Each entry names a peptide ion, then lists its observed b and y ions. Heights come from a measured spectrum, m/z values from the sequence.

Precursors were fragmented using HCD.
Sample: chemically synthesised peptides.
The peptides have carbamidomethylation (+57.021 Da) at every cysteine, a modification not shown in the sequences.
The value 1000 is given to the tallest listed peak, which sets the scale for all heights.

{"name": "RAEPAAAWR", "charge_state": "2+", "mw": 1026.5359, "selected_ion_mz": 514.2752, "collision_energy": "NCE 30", "moz": [175.119, 228.146, 334.180, 357.188, 361.198, 432.235, 503.272, 525.278, 574.310, 596.315, 667.352, 671.362, 800.405, 853.432, 871.442], "intensity": [800, 70, 30, 600, 40, 30, 20, 40, 30, 240, 780, 1000, 190, 390, 430], "ion": ["y1", "b2", "b7²⁺", "b3", "y2", "y3", "y4", "b5", "y5", "b6", "b7", "y6", "y7", "b8", "y8"]}

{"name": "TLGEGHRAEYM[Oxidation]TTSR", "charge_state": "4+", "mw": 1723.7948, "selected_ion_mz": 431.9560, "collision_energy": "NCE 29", "moz": [175.119, 182.103, 215.139, 232.627, 262.151, 272.160, 306.145, 317.826, 363.199, 372.181, 387.676, 411.714, 423.200, 442.207, 458.225, 464.246, 476.236, 485.221, 504.228, 541.923, 557.767, 565.767, 595.283, 611.282, 634.296, 662.807, 727.328, 755.839, 774.345, 951.464], "intensity": [133, 11, 400, 22, 355, 33, 33, 11, 567, 33, 44, 44, 78, 200, 67, 1000, 322, 56, 933, 211, 422, 144, 11, 122, 78, 467, 67, 167, 44, 44], "ion": ["y1", "y3²⁺", "b2", "y4²⁺", "y2", "b3", "y5²⁺", "b9³⁺", "y3", "b10³⁺", "y6²⁺", "b8²⁺", "y10³⁺", "y11³⁺", "b5", "y4", "b9²⁺", "y12³⁺", "y13³⁺", "y14³⁺", "b10²⁺", "y9²⁺", "b6", "y5", "y10²⁺", "y11²⁺", "y12²⁺", "y13²⁺", "y6", "b9"]}

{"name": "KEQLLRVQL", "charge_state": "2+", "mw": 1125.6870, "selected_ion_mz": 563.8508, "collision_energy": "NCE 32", "moz": [132.102, 258.145, 260.160, 386.203, 498.303, 499.287, 515.330, 612.372, 628.414, 741.498, 768.473, 869.557, 998.599], "intensity": [130, 150, 70, 50, 220, 80, 210, 50, 370, 390, 100, 920, 1000], "ion": ["y1", "b2", "y2", "b3", "b8²⁺", "b4", "y4", "b5", "y5", "y6", "b6", "y7", "y8"]}

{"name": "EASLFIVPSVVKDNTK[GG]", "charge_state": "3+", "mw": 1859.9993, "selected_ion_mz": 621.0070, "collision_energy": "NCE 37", "moz": [201.087, 261.156, 288.119, 362.203, 476.246, 548.271, 551.299, 591.273, 600.833, 719.368, 818.437, 917.505, 1004.537, 1101.590, 1200.658], "intensity": [150, 1000, 170, 140, 70, 110, 370, 100, 80, 410, 380, 190, 380, 760, 60], "ion": ["b2", "y1", "b3", "y2", "y3", "b5", "y9²⁺", "y4", "y10²⁺", "y5", "y6", "y7", "y8", "y9", "y10"]}

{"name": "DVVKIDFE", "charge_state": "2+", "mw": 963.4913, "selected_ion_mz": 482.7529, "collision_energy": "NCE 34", "moz": [148.060, 215.103, 295.129, 314.171, 375.705, 410.156, 442.266, 523.240, 555.350, 651.335, 670.377, 750.403, 817.445], "intensity": [970, 820, 420, 120, 10, 50, 40, 140, 100, 450, 400, 1000, 60], "ion": ["y1", "b2", "y2", "b3", "y6²⁺", "y3", "b4", "y4", "b5", "y5", "b6", "y6", "b7"]}

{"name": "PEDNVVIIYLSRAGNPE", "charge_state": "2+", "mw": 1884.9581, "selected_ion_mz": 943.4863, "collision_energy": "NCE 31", "moz": [148.060, 227.103, 245.113, 342.130, 359.156, 456.173, 555.241, 643.316, 654.309, 730.348, 767.393, 843.432, 1006.495, 1119.579, 1232.663, 1331.732, 1430.800, 1527.817, 1544.843, 1641.859], "intensity": [130, 190, 710, 410, 340, 570, 1000, 120, 460, 290, 240, 340, 810, 750, 1000, 740, 80, 80, 90, 70], "ion": ["y1", "b2", "y2", "b3", "y3", "b4", "b5", "y6", "b6", "y7", "b7", "y8", "y9", "y10", "y11", "y12", "y13", "b14", "y14", "b15"]}

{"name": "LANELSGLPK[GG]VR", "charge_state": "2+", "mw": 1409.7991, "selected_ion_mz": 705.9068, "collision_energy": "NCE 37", "moz": [175.119, 185.128, 274.187, 299.171, 428.214, 516.325, 613.378, 685.352, 726.462, 783.484, 870.516, 983.600, 1112.642, 1226.685, 1297.722], "intensity": [120, 110, 50, 140, 100, 20, 630, 10, 90, 390, 1000, 390, 130, 60, 20], "ion": ["y1", "b2", "y2", "b3", "b4", "y3", "y4", "b7", "y5", "y6", "y7", "y8", "y9", "y10", "y11"]}

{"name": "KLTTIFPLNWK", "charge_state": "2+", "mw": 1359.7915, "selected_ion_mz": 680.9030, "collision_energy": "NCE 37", "moz": [147.113, 242.186, 333.192, 343.234, 444.282, 447.235, 557.366, 560.319, 657.372, 704.434, 804.440, 914.571, 917.524, 1018.572, 1028.614, 1119.620, 1232.704], "intensity": [149, 203, 311, 81, 41, 365, 68, 81, 1000, 108, 392, 41, 81, 81, 41, 176, 54], "ion": ["y1", "b2", "y2", "b3", "b4", "y3", "b5", "y4", "y5", "b6", "y6", "b8", "y7", "y8", "b9", "y9", "y10"]}